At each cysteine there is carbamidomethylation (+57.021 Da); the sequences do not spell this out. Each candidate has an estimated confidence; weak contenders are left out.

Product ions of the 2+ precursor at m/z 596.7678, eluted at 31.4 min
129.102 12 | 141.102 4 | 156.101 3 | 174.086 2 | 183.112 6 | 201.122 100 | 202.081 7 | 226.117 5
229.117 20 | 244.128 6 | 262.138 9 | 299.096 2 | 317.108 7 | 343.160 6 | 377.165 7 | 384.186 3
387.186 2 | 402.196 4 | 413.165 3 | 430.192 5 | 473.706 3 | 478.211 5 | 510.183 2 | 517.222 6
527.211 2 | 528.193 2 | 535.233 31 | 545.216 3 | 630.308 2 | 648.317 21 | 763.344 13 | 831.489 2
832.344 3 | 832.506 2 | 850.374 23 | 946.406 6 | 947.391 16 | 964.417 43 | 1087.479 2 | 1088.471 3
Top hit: DLNSDIGTDKD
Confidence: 0.99
Mods: none | Precursor mass error: -3.8 ppm | Bond coverage: 8 of 10 | Stretches of unproven order: D1-L2, K10-D11
Assigned peaks: int NS-CO (174.086); a2 (201.122); int NS (202.081); b2 (229.117); y2-H2O (244.128); y2 (262.138); int NSD-H2O (299.096); int NSD (317.108); b3 (343.160); y3 (377.165); int DIGT (387.186); a4 (402.196); b4-NH3 (413.165); b4 (430.192); y9-H2O^2 (473.706); y4 (478.211); y5-H2O (517.222); b5-H2O (527.211); b5-NH3 (528.193); y5 (535.233); b5 (545.216); y6-H2O (630.308); y6 (648.317); y7 (763.344); y8 (850.374); y9-H2O (946.406); y9-NH3 (947.391); y9 (964.417)

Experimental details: Biological source: Homo sapiens. Fragmentation was done with HCD.